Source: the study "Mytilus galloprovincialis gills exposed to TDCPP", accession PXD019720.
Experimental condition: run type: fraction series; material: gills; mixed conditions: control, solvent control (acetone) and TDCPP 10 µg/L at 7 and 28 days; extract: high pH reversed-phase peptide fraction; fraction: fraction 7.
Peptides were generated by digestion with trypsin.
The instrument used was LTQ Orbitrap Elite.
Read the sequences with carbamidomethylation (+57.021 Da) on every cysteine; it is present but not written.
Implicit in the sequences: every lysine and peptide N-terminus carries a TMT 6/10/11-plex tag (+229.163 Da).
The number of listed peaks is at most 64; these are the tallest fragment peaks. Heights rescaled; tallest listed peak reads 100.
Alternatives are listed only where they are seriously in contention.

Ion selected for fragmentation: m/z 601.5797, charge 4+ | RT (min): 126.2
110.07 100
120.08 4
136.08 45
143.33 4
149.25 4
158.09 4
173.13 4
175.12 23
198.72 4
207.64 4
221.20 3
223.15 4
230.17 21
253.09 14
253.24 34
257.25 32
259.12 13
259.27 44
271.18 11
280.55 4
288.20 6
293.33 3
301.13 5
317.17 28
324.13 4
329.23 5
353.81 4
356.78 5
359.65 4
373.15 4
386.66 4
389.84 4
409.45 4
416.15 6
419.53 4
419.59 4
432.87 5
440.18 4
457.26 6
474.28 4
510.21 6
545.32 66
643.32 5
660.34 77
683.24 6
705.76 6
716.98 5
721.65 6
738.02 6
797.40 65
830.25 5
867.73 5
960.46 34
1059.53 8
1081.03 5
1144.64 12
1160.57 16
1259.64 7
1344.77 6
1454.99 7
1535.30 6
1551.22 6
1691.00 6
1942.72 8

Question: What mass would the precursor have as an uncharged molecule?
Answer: A neutral mass of 2402.290 Da follows from (m/z − 1.00728) × 4.

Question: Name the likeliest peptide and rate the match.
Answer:
1) KQNWEVTVYHDAWIR (prob. 0.99)

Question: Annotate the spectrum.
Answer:
- 175.12: y1 +R
- 288.20: y2 +I
- 474.28: y3 +W
- 545.32: y4 +A
- 660.34: y5 +D
- 797.40: y6 +H
- 960.46: y7 +Y
- 1059.53: y8 +V
- 1160.57: y9 +T
- 1259.64: y10 +V
- 1144.64: b5
- 1344.77: b7 +VT
- 158.09: y1-NH3
- 271.18: y2-NH3
- 457.26: y3-NH3
- 643.32: y5-NH3
- 253.09: internal HD
- 301.13: internal NW
- 324.13: internal HDA
- 373.15: internal DAW
- 416.15: internal YHD
- 510.21: internal HDAW
- 110.07: H immonium
- 136.08: Y immonium
- 230.17: whole tag